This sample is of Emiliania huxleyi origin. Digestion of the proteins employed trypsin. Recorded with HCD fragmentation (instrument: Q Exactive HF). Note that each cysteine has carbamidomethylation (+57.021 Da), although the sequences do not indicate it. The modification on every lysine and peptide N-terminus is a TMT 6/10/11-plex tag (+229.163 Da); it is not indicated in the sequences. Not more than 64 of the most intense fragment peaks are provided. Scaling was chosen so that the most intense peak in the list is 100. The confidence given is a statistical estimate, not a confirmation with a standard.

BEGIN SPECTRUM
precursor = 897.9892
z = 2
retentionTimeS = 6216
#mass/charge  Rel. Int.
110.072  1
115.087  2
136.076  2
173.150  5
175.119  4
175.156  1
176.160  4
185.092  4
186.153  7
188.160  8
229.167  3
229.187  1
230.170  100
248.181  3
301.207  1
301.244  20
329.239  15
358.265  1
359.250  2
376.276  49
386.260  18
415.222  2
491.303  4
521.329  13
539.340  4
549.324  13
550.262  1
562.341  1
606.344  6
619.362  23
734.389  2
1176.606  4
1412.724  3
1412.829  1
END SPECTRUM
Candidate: VGYGPSGTLDGADK (firm, 99%)
PTMs: only the fixed ones
Calculated mass: 1793.9565 Da
Bonds covered: 9 of 13
Protein match: Peptidyl-prolyl cis-trans isomerase (EMIHUDRAFT_363813, R1FDT9)
Location: 92-105
Organism: Emiliania huxleyi
Measured neutral mass: 1793.964 Da
Peaks accounted for: 136.076 immonium Y | 185.092 internal PS | 230.170 tag ion | 301.244 a1 | 329.239 b1 | 358.265 a2 | 359.250 y1-17 | 376.276 y1 | 386.260 b2 | 491.303 y2 | 521.329 a3 | 549.324 b3 | 562.341 y3 | 606.344 b4 | 619.362 y4 | 734.389 y5 | 1176.606 b10